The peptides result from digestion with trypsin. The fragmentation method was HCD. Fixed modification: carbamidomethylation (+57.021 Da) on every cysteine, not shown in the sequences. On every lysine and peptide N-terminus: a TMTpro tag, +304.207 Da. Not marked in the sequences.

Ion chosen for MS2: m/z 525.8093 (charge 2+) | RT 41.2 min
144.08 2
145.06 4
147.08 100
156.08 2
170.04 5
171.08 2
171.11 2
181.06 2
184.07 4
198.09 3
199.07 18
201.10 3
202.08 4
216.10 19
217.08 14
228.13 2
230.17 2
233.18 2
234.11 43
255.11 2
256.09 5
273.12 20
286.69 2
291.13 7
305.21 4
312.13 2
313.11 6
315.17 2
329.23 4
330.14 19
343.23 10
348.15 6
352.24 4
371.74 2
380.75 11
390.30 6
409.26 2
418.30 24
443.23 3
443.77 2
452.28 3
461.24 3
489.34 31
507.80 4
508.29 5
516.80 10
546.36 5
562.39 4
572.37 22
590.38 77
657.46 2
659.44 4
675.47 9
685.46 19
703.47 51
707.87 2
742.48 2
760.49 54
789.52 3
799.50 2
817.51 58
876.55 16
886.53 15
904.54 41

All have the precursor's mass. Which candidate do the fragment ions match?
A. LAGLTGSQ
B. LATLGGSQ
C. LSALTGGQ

Choose B, LATLGGSQ.

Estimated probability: 99%
Peak annotations:
internal GS	145.06
y1	147.08
internal LG	171.11
internal GGS-H2O	184.07
internal GGS	202.08
y2-H2O	216.10
y2-NH3	217.08
internal LGG	228.13
y2	234.11
y3-H2O	273.12
y3	291.13
whole tag	305.21
internal LGGS	315.17
y4-H2O	330.14
y4	348.15
a1	390.30
b1	418.30
y5-H2O	443.23
y5	461.24
b2	489.34
parent-H2O²⁺	516.80
a3	562.39
b3-H2O	572.37
b3	590.38
a4	675.47
b4-H2O	685.46
b4	703.47
b5-H2O	742.48
b5	760.49
a6	789.52
b6-H2O	799.50
b6	817.51
a7	876.55
b7-H2O	886.53
b7	904.54